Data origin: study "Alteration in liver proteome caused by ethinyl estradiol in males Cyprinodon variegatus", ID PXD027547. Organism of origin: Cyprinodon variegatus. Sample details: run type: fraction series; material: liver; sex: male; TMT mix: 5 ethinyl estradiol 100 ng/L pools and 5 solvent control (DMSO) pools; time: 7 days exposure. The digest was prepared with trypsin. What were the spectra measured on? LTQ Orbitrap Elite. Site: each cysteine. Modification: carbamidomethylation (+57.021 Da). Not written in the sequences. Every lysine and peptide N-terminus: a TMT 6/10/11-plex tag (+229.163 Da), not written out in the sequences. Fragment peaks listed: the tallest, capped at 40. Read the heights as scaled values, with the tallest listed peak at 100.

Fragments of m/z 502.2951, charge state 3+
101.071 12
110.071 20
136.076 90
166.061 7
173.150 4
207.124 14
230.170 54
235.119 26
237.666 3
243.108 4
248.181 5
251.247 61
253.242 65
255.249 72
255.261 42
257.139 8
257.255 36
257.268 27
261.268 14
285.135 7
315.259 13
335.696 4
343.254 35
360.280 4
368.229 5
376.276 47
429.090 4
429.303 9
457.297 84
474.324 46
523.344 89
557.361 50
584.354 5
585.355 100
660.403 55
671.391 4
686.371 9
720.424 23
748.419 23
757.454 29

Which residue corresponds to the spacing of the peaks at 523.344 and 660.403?
Observed 137.059, residue mass 137.059, matched to histidine (H).

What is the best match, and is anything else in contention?
LNQYPHFK
Confidence: 99%

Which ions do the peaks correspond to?
  101.071 Imm-Q
  110.071 Imm-H
  136.076 Imm-Y
  207.124 internal PH-CO
  230.170 whole tag
  235.119 internal PH
  243.108 internal NQ
  257.139 internal HF-CO
  285.135 internal HF
  315.259 a1
  343.254 b1
  376.276 y1
  429.303 a2
  457.297 b2
  523.344 y2
  557.361 a3
  585.355 b3
  660.403 y3
  720.424 a4
  748.419 b4
  757.454 y4

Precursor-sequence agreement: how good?
The calculated m/z equals 502.2941; accordingly, the error equals +2.1 ppm.

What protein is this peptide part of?
Epoxide hydrolase (A0A3Q2G855), residues 110 to 117.